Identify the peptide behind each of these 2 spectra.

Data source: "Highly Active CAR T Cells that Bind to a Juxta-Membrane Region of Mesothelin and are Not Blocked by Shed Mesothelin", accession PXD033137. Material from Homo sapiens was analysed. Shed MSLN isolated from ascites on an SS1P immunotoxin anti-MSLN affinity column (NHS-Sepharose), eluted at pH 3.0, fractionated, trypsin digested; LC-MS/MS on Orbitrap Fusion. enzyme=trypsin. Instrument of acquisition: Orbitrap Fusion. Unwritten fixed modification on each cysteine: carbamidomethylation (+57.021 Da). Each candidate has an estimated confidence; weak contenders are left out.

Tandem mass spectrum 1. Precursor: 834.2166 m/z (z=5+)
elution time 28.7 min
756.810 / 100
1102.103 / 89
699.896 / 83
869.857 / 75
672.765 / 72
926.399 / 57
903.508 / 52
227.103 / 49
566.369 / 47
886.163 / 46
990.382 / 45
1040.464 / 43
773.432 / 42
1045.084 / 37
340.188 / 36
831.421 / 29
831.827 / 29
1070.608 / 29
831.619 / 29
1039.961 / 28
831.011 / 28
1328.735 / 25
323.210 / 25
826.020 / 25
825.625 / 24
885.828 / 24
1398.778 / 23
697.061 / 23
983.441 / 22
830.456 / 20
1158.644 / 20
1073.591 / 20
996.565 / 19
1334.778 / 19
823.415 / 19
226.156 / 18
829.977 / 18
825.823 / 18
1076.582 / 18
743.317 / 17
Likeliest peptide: SCDKTHTCPPCPAPELLGGPSVFLFPPKPKDTLM(+15.99)ISR [0.85] or other [0.15]
PTMs: oxidation on M34
Mass error: +0.1 ppm
Stretches of unproven order: S1-C8, P9-C11, P12-A13, P14-E15, S21-V22, P26-K28, P29-R37
Peak identities: 756.810: b13++; 1102.103: y20++; 699.896: y12++; 869.857: b15++; 672.765: b11++; 926.399: b16++; 903.508: y15++; 227.103: internal-PE; 886.163: y24+++ M+1; 990.382: b8; 1040.464: b19++ M+1; 773.432: y13++; 1045.084: y18++; 340.188: internal-PEL; 1039.961: b19++; 323.210: internal-PPK; 885.828: y24+++; 1398.778: y12; 697.061: y18+++; 1158.644: y21++; 1073.591: y19++; 996.565: y17++; 1334.778: y12-CH4SO; 226.156: internal-PK; 829.977: y14++; 1076.582: y9

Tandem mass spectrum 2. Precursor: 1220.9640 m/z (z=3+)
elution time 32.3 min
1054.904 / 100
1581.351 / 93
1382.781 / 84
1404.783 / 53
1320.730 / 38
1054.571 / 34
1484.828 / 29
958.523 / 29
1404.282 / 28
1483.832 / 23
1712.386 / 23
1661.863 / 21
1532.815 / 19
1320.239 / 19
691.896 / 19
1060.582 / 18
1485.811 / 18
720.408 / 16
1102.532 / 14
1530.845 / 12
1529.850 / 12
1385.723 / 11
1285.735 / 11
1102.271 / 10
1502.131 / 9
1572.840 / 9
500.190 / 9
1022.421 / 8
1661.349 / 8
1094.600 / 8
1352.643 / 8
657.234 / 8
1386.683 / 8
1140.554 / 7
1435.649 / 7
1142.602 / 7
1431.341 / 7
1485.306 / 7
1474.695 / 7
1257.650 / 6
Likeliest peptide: THTCPPCPAPELLGGPSVFLFPPKPKDTLMISR [0.90]
PTMs: only the fixed ones
Mass error: +1.0 ppm
Stretches of unproven order: T1-T3, P6-C7, P8-A9, P10-L13, G14-L20, P23-K24, P25-D27, T28-R33
Peak identities: 1581.351: y29++; 1382.781: y12; 1404.783: y26++ M+1; 1320.730: y24++ M+1; 1404.282: y26++; 1661.863: y30++ M+1; 1532.815: y28++; 1320.239: y24++; 691.896: y12++; 1060.582: y9; 720.408: y6; 1530.845: y13 M+1; 1529.850: y13; 1285.735: y11; 1572.840: y29-NH3++; 500.190: b4; 1022.421: b9; 1661.349: y30++; 1474.695: b13